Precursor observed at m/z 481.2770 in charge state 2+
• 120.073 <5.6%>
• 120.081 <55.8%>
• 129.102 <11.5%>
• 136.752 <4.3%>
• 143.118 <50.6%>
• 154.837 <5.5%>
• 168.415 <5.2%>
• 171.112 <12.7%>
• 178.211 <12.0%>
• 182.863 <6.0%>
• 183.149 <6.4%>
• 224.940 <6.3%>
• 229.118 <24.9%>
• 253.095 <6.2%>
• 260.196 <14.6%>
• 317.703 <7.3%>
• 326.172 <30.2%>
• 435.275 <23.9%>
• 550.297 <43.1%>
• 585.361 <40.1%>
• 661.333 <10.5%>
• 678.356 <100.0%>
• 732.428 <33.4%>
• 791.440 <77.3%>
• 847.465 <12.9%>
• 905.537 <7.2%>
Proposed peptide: GIIQDFIR (0.98)
PTMs: none | Mass error: +0.2 ppm | Explained intensity: 61% | Backbone bonds with an ion: 4 of 7 | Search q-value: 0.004 | Protein match: NEDD8-activating enzyme E1 regulatory subunit (LOC113495846, A0A7E5VQM0)
Annotation:
120.081  immonium F
143.118  a2
171.112  b2
435.275  y3
550.297  y4
661.333  y5-NH3
678.356  y5
791.440  y6

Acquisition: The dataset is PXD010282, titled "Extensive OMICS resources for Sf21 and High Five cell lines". Species listed for the study: Spodoptera frugiperda and Trichoplusia ni. Sample conditions: strain: High Five; material: cells; extract: tryptic peptides, high pH reversed-phase prefractionated; method: MaxQuant Andromeda peak list, HCD FTMS. Enzyme: trypsin. Fragment m/z values are singly charged equivalents where a charge could be assigned, and as recorded otherwise.